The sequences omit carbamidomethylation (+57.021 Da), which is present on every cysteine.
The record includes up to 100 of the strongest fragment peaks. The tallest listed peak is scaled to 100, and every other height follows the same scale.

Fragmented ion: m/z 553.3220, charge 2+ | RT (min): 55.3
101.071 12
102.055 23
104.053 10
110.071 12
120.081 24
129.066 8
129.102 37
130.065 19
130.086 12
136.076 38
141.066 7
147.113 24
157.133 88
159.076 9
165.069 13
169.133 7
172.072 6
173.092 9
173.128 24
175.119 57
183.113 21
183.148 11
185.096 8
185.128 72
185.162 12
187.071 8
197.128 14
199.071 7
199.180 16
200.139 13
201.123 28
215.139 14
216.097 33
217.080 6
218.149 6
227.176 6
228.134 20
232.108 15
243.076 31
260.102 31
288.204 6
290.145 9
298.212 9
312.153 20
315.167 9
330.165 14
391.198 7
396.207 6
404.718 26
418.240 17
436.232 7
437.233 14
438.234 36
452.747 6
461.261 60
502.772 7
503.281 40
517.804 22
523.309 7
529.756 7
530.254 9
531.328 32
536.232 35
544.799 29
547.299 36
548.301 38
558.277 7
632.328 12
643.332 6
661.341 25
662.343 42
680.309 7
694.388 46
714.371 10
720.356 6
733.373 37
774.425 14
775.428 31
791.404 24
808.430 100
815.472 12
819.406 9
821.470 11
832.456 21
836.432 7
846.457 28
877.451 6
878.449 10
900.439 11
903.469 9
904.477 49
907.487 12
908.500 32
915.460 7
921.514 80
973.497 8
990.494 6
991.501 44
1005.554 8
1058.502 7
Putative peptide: ALLNYLKDR (confidence 0.99)
Modifications: none
Molecular formula: C50H84N14O14
Monoisotopic mass: 1104.6291 Da
Precursor error: +0.3 ppm
Intensity explained: 34%
Protein match: Small ribosomal subunit protein uS15 (rpsO, A0A139L164)
Measured neutral mass: 1104.629 Da
Order not shown by the fragments: none
Annotation: 136.08 (imm(Y)), 157.13 (a2), 175.12 (y1), 185.13 (b2), 290.15 (y2), 298.21 (b3), 391.20 (internal-LNY), 396.21 (y6-NH3++), 404.72 (y6++), 418.24 (y3), 452.75 (y7-NH3++), 461.26 (y7++), 517.80 (y8++), 531.33 (y4), 694.39 (y5), 791.40 (y6-NH3), 808.43 (y6), 921.51 (y7)
Likely co-fragmented peptide: LSEINPQFR, charge 2, m/z 552.30; its peaks: 201.12 (b2), 330.17 (b3), 547.30 (y4), 661.34 (y5), 774.43 (y6), 903.47 (y7), 990.49 (y8)

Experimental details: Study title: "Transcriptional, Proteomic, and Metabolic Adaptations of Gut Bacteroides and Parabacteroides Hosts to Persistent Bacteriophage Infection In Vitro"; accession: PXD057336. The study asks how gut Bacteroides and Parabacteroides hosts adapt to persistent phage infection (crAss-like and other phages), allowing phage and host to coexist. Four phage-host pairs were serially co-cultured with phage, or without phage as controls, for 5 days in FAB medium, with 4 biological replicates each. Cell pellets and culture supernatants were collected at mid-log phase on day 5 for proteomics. The proteins had been digested by trypsin. Fragmentation: HCD; instrument: Orbitrap Exploris 480.